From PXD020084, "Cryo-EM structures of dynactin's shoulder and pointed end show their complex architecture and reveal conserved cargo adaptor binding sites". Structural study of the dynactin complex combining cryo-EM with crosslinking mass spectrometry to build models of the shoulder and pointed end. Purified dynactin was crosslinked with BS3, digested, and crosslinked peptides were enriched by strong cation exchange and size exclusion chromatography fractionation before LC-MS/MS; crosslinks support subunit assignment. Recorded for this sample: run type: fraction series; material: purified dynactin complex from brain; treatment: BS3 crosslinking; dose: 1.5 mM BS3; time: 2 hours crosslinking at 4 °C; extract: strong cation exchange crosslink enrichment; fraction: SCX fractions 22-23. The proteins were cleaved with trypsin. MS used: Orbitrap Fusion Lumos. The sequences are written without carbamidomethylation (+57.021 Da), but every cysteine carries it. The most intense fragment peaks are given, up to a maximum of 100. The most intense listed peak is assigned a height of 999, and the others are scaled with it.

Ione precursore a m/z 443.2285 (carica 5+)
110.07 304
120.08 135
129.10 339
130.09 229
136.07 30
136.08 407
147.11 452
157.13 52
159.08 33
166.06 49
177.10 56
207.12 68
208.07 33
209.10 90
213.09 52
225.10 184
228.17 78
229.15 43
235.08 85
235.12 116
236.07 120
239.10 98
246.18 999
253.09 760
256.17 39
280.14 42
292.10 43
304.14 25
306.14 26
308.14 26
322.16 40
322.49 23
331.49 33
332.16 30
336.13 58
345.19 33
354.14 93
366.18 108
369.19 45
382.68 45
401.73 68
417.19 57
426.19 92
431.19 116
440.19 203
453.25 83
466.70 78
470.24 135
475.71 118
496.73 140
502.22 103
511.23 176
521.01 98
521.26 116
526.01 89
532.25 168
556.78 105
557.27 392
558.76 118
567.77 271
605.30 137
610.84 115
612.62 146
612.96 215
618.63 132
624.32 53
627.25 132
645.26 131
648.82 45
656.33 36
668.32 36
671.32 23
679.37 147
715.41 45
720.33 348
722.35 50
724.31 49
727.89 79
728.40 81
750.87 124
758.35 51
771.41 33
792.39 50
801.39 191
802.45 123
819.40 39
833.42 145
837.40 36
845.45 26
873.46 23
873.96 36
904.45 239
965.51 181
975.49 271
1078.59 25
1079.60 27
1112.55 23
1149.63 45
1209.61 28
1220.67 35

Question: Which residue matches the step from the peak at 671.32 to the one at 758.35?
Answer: Difference 87.03, in line with serine (S) (residue mass 87.03).

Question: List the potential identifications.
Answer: IDHTGFSPHAAIYSTRPDVK
Confidence: secure, 99%

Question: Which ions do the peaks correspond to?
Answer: 110.07 -> immonium H; 120.08 -> immonium F; 129.10 -> y1-H2O; 130.09 -> y1-NH3; 136.08 -> immonium Y; 147.11 -> y1; 228.17 -> y2-H2O; 229.15 -> y2-NH3; 246.18 -> y2; 256.17 -> internal-AAI; 280.14 -> internal-HAA; 306.14 -> internal-TGF; 331.49 -> b9+++; 332.16 -> internal-FSP; 336.13 -> internal-DHT-H2O; 345.19 -> internal-STR; 354.14 -> internal-DHT; 366.18 -> b3; 369.19 -> internal-RPD; 401.73 -> y7++; 453.25 -> y12+++; 470.24 -> internal-TRPD; 496.73 -> b9++; 532.25 -> b10++; 558.76 -> b11-H2O++; 567.77 -> b11++; 610.84 -> y11++; 624.32 -> b12++; 671.32 -> b6; 679.37 -> y12++; 715.41 -> y6; 727.89 -> y13++; 728.40 -> y13++ isotope; 758.35 -> b7; 771.41 -> y14++; 873.46 -> y16++; 873.96 -> y16++ isotope; 965.51 -> y8; 1078.59 -> y9; 1079.60 -> y9 isotope; 1149.63 -> y10; 1220.67 -> y11

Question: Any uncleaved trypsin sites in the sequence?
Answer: None.

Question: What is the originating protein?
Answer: Gamma-adducin (ADD3, Q9UEY8), residues 208 to 227.